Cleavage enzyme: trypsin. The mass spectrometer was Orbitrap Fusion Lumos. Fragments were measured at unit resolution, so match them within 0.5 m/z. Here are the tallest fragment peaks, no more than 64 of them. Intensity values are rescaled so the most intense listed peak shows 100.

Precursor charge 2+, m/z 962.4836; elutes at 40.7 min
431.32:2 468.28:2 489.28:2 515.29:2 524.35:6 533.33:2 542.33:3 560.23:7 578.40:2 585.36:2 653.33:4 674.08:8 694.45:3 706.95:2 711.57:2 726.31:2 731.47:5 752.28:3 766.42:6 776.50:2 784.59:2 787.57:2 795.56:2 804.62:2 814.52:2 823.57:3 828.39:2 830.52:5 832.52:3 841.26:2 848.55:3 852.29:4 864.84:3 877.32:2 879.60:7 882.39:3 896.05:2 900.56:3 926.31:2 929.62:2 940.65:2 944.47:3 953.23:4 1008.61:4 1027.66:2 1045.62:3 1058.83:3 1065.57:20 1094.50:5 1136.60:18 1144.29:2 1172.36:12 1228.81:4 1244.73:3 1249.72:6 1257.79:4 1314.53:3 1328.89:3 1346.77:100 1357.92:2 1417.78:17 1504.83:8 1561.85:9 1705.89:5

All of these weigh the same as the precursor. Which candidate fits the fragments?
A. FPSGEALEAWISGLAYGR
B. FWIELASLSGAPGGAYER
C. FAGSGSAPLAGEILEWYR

C, i.e. FAGSGSAPLAGEILEWYR.

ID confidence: 99%
Labelled peaks:
489.28	b6-H2O
524.35	y3
560.23	b7-H2O
578.40	b7
653.33	y4
674.08	y11(2+)
766.42	y5
879.60	y6
1008.61	y7
1045.62	b12
1065.57	y8
1136.60	y9
1249.72	y10
1328.89	y11-H2O
1346.77	y11
1417.78	y12
1504.83	y13
1561.85	y14
1705.89	y16